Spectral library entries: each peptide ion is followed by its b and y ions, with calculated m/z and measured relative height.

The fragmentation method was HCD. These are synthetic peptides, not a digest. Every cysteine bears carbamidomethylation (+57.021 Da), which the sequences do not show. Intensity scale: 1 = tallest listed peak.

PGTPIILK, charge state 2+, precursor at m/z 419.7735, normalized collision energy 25
[147.11, 0.32] "y1";
[155.08, 0.34] "b2";
[256.13, 0.39] "b3";
[260.20, 0.28] "y2";
[292.21, 0.05] "y5++";
[342.74, 0.03] "y6++";
[353.18, 0.01] "b4";
[373.28, 0.13] "y3";
[466.27, 0.21] "b5";
[486.36, 0.06] "y4";
[579.35, 0.25] "b6";
[583.42, 0.74] "y5";
[684.47, 0.33] "y6";
[692.43, 0.07] "b7";
[741.49, 1.00] "y7"

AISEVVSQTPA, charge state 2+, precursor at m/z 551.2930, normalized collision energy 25
[185.13, 0.12] "b2";
[187.11, 1.00] "y2";
[272.16, 0.06] "b3";
[288.16, 0.18] "y3";
[401.20, 0.10] "b4";
[416.21, 0.09] "y4";
[500.27, 0.20] "b5";
[503.25, 0.11] "y5";
[599.34, 0.14] "b6";
[602.31, 0.06] "y6";
[915.48, 0.21] "b9";
[917.46, 0.05] "y9"

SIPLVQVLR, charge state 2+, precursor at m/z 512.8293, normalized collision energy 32
[175.12, 0.05] "y1";
[201.12, 0.08] "b2";
[288.20, 0.03] "y2";
[298.18, 0.01] "b3";
[307.70, 0.01] "y5++";
[364.24, 0.01] "y6++";
[387.27, 0.05] "y3";
[412.77, 1.00] "y7++";
[515.33, 0.22] "y4";
[614.40, 0.59] "y5";
[727.48, 0.26] "y6";
[824.54, 0.60] "y7"

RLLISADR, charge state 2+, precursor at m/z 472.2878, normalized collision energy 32
[175.12, 1.00] "y1";
[361.18, 0.03] "y3";
[383.28, 0.04] "b3";
[448.22, 0.08] "y4";
[496.36, 0.12] "b4";
[561.30, 0.11] "y5";
[583.39, 0.09] "b5";
[654.43, 0.13] "b6";
[674.38, 0.25] "y6";
[769.46, 0.68] "b7";
[787.47, 0.41] "y7"

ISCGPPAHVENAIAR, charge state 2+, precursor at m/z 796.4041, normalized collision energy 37
[175.12, 0.29] "y1";
[201.12, 0.18] "b2";
[246.16, 0.10] "y2";
[359.24, 0.07] "y3";
[418.18, 0.06] "b4";
[455.25, 0.16] "y8++";
[460.23, 0.07] "b9++";
[539.29, 0.25] "y10++";
[544.32, 0.24] "y5";
[587.82, 0.77] "y11++";
[616.33, 0.21] "y12++";
[673.36, 0.35] "y6";
[696.35, 0.23] "y13++";
[739.86, 0.21] "y14++";
[772.43, 0.51] "y7";
[909.49, 0.54] "y8";
[980.53, 0.35] "y9";
[1077.58, 1.00] "y10";
[1174.63, 0.33] "y11";
[1231.65, 0.22] "y12"

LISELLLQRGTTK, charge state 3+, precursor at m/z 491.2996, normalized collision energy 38
[147.11, 0.90] "y1";
[227.18, 0.43] "b2";
[248.16, 0.26] "y2";
[349.21, 0.11] "y3";
[402.24, 0.15] "y7++";
[406.23, 0.13] "y4";
[443.25, 0.17] "b4";
[458.78, 0.22] "y8++";
[515.32, 0.22] "y9++";
[562.33, 0.24] "y5";
[579.85, 0.13] "y10++";
[623.36, 0.58] "y11++";
[690.39, 0.43] "y6";
[803.47, 1.00] "y7";
[916.56, 0.87] "y8";
[1029.64, 0.39] "y9"

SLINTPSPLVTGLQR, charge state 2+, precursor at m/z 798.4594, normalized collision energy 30
[175.12, 0.17] "y1";
[201.12, 0.40] "b2";
[303.18, 0.04] "y2";
[314.21, 0.09] "b3";
[428.25, 0.06] "b4";
[442.27, 0.11] "y8++";
[473.28, 0.06] "y4";
[529.30, 0.13] "b5";
[534.31, 0.11] "y10++";
[574.33, 0.12] "y5";
[584.84, 0.06] "y11++";
[673.40, 0.07] "y6";
[713.38, 0.09] "b7";
[883.54, 0.20] "y8";
[1067.62, 1.00] "y10";
[1168.67, 0.10] "y11";
[1282.71, 0.18] "y12"

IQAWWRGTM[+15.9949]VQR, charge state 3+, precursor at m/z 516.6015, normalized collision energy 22
[175.12, 0.01] "y1";
[242.15, 0.18] "b2";
[275.14, 0.01] "y4++";
[313.19, 0.04] "b3";
[432.23, 0.02] "y7++";
[525.27, 0.06] "y8++";
[549.28, 0.01] "y4";
[618.31, 0.16] "y9++";
[650.33, 0.01] "y5";
[653.83, 1.00] "y10++";
[717.86, 0.23] "y11++"

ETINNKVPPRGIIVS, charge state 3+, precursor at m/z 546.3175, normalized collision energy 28
[106.05, 0.81] "y1";
[205.12, 0.23] "y2";
[231.10, 0.28] "b2";
[400.22, 0.04] "b7++";
[419.76, 0.08] "y8++";
[488.31, 0.04] "y5";
[660.38, 0.23] "b12++";
[703.93, 0.06] "y13++";
[716.92, 1.00] "b13++";
[741.46, 0.07] "y7";
[766.45, 0.33] "b14++";
[799.43, 0.12] "b7";
[838.51, 0.25] "y8"

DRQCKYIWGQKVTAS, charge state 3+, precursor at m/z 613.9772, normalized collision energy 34
[106.05, 0.29] "y1";
[177.09, 0.25] "y2";
[272.14, 0.11] "b2";
[278.13, 0.09] "y3";
[344.66, 0.12] "b5++";
[377.20, 0.03] "y4";
[400.19, 0.12] "b3";
[426.20, 1.00] "b6++";
[438.73, 0.04] "y8++";
[482.74, 0.44] "b7++";
[495.27, 0.01] "y9++";
[560.22, 0.37] "b4";
[575.78, 0.11] "b8++";
[604.29, 0.06] "b9++";
[633.36, 0.04] "y6";
[668.32, 0.14] "b10++";
[688.32, 0.51] "b5";
[690.38, 0.24] "y7";
[732.36, 0.26] "b11++";
[781.90, 0.15] "b12++";
[832.42, 0.06] "b13++";
[851.38, 0.22] "b6";
[867.94, 0.02] "b14++";
[876.46, 0.22] "y8";
[964.47, 0.16] "b7";
[989.54, 0.03] "y9";
[1150.55, 0.03] "b8"

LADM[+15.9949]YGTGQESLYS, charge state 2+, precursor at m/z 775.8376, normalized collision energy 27
[269.11, 1.00] "y2";
[300.16, 0.10] "b3";
[382.20, 0.05] "y3";
[447.19, 0.23] "b4";
[598.27, 0.08] "y5";
[610.25, 0.20] "b5";
[667.28, 0.08] "b6";
[768.32, 0.17] "b7";
[825.34, 0.10] "b8";
[953.40, 0.24] "b9";
[1082.45, 0.26] "b10";
[1169.48, 0.26] "b11";
[1282.56, 0.20] "b12"

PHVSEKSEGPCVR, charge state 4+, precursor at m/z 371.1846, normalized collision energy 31
[175.12, 0.46] "y1";
[235.12, 0.78] "b2";
[266.14, 0.14] "y4++";
[274.19, 0.67] "y2";
[334.19, 0.13] "b3";
[383.20, 0.06] "b7++";
[421.22, 0.04] "b4";
[434.22, 1.00] "y3";
[476.23, 0.23] "b9++";
[531.27, 0.14] "y4";
[550.26, 0.14] "b5";
[588.29, 0.06] "y5";
[717.33, 0.08] "y6"